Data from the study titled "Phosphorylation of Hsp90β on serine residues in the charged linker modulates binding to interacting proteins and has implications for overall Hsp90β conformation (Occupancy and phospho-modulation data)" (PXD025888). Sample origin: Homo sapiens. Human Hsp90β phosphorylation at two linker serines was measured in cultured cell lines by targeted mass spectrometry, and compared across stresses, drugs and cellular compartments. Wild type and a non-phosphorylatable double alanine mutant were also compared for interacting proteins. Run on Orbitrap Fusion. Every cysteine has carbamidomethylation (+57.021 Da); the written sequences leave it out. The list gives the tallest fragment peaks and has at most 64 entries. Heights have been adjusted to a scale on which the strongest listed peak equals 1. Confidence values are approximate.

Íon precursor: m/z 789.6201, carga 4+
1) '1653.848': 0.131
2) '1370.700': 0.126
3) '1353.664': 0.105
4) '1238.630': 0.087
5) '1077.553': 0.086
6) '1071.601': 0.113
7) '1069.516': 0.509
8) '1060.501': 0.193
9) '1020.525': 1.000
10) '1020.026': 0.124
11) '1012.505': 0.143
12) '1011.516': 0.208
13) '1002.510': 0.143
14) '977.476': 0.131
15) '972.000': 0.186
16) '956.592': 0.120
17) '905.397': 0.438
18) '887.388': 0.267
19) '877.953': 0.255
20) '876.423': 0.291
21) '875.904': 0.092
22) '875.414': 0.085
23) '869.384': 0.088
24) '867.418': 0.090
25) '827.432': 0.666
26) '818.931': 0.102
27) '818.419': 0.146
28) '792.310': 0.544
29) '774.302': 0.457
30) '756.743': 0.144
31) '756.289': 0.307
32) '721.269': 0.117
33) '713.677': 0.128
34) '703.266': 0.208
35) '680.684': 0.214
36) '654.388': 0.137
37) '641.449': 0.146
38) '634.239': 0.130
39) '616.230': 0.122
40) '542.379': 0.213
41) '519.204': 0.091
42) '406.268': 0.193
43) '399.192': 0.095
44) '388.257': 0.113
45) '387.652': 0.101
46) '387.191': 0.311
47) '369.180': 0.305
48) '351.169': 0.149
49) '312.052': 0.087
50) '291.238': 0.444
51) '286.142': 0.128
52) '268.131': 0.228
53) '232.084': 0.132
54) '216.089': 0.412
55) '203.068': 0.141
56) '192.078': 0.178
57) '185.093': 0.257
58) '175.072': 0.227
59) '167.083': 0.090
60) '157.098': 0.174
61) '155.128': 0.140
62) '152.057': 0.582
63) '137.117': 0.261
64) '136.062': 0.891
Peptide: DSGSDTASAIIPSTTPSVDS[+79.9663]DDESVVK[+8.0142]DK[+8.0142]K[+8.0142] (0.80); else DSGSDTASAIIPSTTPS[+79.9663]VDSDDESVVK[+8.0142]DK[+8.0142]K[+8.0142] (0.15)
Too few site-determining ions to place the modification firmly.
From protein: Rab11 family-interacting protein 1 (RAB11FIP1, Q6WKZ4)
Species: Homo sapiens
Peak labels (top candidate): 155.13 -> y(1); 291.24 -> y(2); 406.27 -> y(3); 542.38 -> y(4); 641.45 -> y(5); 956.59 -> y(8); 1353.66 -> y(11); 876.42 -> y(15)²⁺; 977.48 -> y(17)²⁺; 1069.52 -> y(19)²⁺; 203.07 -> b(2); 634.24 -> b(7); 721.27 -> b(8); 792.31 -> b(9); 905.40 -> b(10); 137.12 -> y(1)-H2O; 388.26 -> y(3)-H2O; 1370.70 -> y(12)-H3PO4; 1653.85 -> y(15)-H3PO4; 827.43 -> y(15)-H3PO4²⁺; 867.42 -> y(15)-H2O²⁺; 877.95 -> y(16)-H3PO4²⁺; 972.00 -> y(18)-H3PO4²⁺; 1020.53 -> y(19)-H3PO4²⁺; 1060.50 -> y(19)-H2O²⁺; 616.23 -> b(7)-H2O; 703.27 -> b(8)-H2O; 774.30 -> b(9)-H2O; 887.39 -> b(10)-H2O; 175.07 -> a(2); 157.10 -> internal-PS-CO; 167.08 -> internal-PS-H2O; 185.09 -> internal-PS; 268.13 -> internal-PST-H2O; 286.14 -> internal-PST; 387.19 -> internal-PSTT; 399.19 -> internal-PSVD